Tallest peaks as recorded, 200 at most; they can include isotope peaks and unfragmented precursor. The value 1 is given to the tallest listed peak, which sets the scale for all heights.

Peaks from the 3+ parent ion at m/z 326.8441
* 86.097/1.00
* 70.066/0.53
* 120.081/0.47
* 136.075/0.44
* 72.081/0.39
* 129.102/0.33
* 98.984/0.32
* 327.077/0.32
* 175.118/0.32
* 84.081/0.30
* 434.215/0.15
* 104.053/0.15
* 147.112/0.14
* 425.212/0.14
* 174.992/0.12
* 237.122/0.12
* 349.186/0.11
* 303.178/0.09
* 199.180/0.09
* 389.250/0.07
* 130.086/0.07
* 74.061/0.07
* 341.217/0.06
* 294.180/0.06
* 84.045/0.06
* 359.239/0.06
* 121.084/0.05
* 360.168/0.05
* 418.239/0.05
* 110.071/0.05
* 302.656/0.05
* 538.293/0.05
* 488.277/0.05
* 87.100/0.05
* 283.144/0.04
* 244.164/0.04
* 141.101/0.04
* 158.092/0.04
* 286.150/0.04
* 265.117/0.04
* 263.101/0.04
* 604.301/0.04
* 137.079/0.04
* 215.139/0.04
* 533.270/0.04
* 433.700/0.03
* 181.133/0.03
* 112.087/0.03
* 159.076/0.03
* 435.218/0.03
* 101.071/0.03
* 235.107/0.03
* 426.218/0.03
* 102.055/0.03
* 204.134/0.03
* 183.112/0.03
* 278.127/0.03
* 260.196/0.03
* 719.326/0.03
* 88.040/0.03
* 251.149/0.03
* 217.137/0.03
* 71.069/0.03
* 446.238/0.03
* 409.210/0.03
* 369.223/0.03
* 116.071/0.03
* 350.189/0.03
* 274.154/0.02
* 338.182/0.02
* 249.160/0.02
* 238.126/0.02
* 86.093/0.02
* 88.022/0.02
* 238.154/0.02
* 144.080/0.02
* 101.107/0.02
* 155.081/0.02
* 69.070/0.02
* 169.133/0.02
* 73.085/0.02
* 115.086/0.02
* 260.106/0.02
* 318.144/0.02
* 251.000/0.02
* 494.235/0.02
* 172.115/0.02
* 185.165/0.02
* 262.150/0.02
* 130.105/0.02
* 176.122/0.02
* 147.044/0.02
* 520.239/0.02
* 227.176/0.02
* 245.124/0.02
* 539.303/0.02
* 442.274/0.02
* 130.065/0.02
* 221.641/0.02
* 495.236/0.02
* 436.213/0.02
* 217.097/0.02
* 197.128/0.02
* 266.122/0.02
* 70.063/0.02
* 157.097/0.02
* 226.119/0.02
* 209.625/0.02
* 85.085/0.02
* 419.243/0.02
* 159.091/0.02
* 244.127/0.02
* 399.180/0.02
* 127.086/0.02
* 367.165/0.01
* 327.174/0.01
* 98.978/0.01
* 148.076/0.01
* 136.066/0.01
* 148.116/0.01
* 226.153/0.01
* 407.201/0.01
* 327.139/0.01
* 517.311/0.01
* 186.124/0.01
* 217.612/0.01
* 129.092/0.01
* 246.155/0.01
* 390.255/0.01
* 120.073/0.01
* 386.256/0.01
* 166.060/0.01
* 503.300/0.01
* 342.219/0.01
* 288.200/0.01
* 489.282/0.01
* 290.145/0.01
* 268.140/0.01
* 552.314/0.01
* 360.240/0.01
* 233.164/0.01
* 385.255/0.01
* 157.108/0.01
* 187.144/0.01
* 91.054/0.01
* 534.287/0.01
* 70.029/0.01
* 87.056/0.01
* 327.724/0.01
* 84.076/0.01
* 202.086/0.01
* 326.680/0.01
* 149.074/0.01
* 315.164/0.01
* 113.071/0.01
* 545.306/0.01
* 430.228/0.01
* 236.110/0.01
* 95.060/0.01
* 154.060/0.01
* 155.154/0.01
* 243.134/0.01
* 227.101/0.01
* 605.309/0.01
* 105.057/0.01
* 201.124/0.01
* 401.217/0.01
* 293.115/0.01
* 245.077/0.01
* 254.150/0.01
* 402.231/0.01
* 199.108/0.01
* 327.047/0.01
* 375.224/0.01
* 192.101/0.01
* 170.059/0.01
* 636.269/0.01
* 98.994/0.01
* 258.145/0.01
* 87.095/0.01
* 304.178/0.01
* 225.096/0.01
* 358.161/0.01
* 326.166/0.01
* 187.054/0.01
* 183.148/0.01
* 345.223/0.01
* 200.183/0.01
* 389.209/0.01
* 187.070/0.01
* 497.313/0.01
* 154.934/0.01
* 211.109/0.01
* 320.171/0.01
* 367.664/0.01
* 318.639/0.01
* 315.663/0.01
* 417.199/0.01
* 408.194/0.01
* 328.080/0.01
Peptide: RFHYDIK - tentative, 55%; else KYGPVMQR - doubtful, 20%
The fragments do not clearly separate these candidates.
Precursor neutral mass: 977.510 Da
Explained peaks, assuming the first: 74.061 y1^2, 84.081 K-17 immonium, 85.085 K-17 immonium iso1, 86.097 L/I immonium, 87.100 L/I immonium iso1, 88.040 D immonium, 101.107 K immonium, 110.071 H immonium, 112.087 R-17 immonium, 120.081 F immonium, 121.084 F immonium iso1, 129.102 y1-18, 130.086 y1-17, 130.105 y1-18 iso1, 136.075 Y immonium, 137.079 Y immonium iso1, 144.080 b2-17^2, 147.112 y1, 148.116 y1 iso1, 260.196 y2, 302.656 b4^2, 338.182 y5^2, 360.168 b5^2, 375.224 y3, 408.194 b6-17^2, 538.293 y4, 604.301 b4, 605.309 b4 iso1, 719.326 b5

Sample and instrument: Species sampled: Homo sapiens. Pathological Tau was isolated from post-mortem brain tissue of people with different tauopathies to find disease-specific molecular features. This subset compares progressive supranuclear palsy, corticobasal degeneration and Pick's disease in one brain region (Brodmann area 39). Experimental condition: material: brain tissue, Brodmann area 39; extract: sarkosyl-insoluble fraction; clinical group: progressive supranuclear palsy. Proteolysis was carried out with trypsin. Instrument: Q Exactive HF, HCD.